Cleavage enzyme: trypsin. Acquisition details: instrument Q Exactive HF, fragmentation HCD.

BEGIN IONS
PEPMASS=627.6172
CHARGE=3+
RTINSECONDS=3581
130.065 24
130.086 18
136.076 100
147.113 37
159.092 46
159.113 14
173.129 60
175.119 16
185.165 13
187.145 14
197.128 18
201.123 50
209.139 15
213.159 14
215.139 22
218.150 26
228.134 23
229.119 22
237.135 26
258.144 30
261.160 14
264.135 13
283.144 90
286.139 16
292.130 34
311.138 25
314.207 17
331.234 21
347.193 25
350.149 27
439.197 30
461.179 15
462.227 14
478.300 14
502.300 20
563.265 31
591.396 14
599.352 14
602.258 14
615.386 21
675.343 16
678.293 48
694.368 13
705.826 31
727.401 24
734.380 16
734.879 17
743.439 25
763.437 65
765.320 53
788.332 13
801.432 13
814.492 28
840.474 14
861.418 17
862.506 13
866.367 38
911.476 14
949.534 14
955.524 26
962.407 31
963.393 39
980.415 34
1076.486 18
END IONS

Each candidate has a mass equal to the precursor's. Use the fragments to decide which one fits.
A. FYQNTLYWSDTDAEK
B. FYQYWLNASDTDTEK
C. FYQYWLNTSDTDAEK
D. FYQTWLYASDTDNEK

Option C, FYQYWLNTSDTDAEK.

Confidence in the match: secure
What each peak is: 136.08 is imm Y | 283.14 is a2 | 765.32 is y7 | 678.29 is y6 | 159.09 is imm W | 963.39 is y9-NH3 | 866.37 is y8 | 147.11 is y1 | 292.13 is internal YQ | 980.42 is y9 | 563.27 is y5 | 962.41 is y9-H2O | 439.20 is b3 | 258.14 is y2-H2O | 350.15 is internal YW | 347.19 is y3 | 311.14 is b2 | 228.13 is internal LN | 130.09 is y1-NH3 | 1076.49 is y10-NH3 | 462.23 is y4 | 602.26 is b4 | 788.33 is b5 | 264.14 is internal YQ-CO